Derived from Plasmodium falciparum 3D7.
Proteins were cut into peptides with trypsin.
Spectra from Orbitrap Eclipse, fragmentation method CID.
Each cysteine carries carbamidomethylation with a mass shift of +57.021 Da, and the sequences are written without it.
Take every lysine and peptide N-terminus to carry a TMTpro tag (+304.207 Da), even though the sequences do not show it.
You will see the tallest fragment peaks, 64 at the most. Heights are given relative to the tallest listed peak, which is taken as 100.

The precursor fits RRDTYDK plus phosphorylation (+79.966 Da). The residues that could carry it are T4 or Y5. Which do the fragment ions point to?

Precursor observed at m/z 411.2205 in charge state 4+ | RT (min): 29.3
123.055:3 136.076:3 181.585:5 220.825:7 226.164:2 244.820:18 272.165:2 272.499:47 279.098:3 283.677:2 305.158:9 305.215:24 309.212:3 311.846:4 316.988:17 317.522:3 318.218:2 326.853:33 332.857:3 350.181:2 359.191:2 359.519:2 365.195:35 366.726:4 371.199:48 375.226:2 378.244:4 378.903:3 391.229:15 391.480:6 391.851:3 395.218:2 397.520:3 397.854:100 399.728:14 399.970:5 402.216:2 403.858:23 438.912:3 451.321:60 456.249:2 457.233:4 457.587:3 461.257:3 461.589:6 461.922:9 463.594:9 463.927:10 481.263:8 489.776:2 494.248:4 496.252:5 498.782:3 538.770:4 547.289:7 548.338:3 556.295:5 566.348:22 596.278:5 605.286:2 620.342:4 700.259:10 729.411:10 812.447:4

On the basis of b4^3 at 305.158, b4^2 at 457.233 and y3 at 729.411, the site that fits is T4, not Y5. The location is T4: RRDT(ph)YDK.

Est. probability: 0.95
Peak assignments: 136.076 is imm. Y | 226.164 is y1^2 | 244.820 is b3^3 | 283.677 is y2^2 | 305.158 is b4^3 | 305.215 is tag ion | 309.212 is b2^2 | 366.726 is b3^2 | 397.854 is b6^3 | 451.321 is y1 | 457.233 is b4^2 | 489.776 is b5-H3PO4^2 | 538.770 is b5^2 | 547.289 is b6-H3PO4^2 | 548.338 is y2-H2O | 566.348 is y2 | 596.278 is b6^2 | 729.411 is y3 | 812.447 is y4-H3PO4